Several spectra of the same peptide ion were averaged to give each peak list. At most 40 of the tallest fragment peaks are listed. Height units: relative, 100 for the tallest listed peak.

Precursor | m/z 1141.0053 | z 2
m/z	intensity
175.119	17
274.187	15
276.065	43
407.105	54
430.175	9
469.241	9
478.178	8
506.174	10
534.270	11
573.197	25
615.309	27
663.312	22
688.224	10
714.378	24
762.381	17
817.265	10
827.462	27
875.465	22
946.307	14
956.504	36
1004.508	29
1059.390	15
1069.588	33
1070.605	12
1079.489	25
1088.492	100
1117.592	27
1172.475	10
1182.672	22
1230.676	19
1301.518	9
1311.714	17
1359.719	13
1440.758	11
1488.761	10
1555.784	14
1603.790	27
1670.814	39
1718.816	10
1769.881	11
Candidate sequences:
  [+57.0215]-CDMVD[+57.0215]DEELLELVEMEVR | 0.80
  [+57.0215]-CDMVDD[+57.0215]EELLELVEMEVR | 0.05
  CD[+57.0215]MVD[+57.0215]DEELLELVEMEVR | 0.05
These differ only in where the modification sits.
Ion assignments (first sequence): 175.119 (y1 +R) | 274.187 (y2 +V) | 534.270 (y4 +ME) | 663.312 (y5 +E) | 762.381 (y6 +V) | 875.465 (y7 +L) | 1004.508 (y8 +E) | 1117.592 (y9 +L) | 1230.676 (y10 +L) | 1359.719 (y11 +E) | 1488.761 (y12 +E) | 1603.790 (y13 +D) | 276.065 (b2 +[+57.0215]-CD) | 407.105 (b3 +M) | 506.174 (b4 +V) | 478.178 (a4)

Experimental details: Organism of origin: Escherichia coli. Fragmented using HCD.